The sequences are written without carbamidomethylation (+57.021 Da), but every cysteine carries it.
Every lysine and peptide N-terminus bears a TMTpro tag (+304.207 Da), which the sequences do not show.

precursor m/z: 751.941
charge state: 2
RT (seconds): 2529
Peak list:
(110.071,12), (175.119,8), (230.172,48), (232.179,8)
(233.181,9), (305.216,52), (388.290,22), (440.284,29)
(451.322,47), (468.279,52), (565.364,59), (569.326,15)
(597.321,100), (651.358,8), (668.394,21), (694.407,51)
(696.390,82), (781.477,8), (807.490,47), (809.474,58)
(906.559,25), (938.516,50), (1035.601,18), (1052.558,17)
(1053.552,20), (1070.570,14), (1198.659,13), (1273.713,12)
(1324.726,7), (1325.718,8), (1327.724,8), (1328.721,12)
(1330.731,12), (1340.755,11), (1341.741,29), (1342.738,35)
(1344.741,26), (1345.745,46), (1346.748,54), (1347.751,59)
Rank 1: YEVLENK
Confidence: confident, 99%
Mods: only the fixed ones | Formula: C56[13C]14H113N11[15N]4O20 | Theoretical neutral mass: 1501.8637 Da | Intensity explained: 62% | Bonds covered: 6 of 6 | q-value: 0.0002 | Order not fixed by the main ion series: none
Annotated peaks:
305.216 → intact tag
440.284 → a1
451.322 → y1
468.279 → b1
565.364 → y2
569.326 → a2
597.321 → b2
668.394 → a3
694.407 → y3
696.390 → b3
781.477 → a4
807.490 → y4
809.474 → b4
906.559 → y5
938.516 → b5
1035.601 → y6
1052.558 → b6
1053.552 → b6 M+1

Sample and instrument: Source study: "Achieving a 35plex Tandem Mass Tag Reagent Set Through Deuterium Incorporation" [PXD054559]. The sample was sourced from Homo sapiens. Sample conditions: material: cells. Cleavage enzyme: trypsin. The fragmentation method was HCD.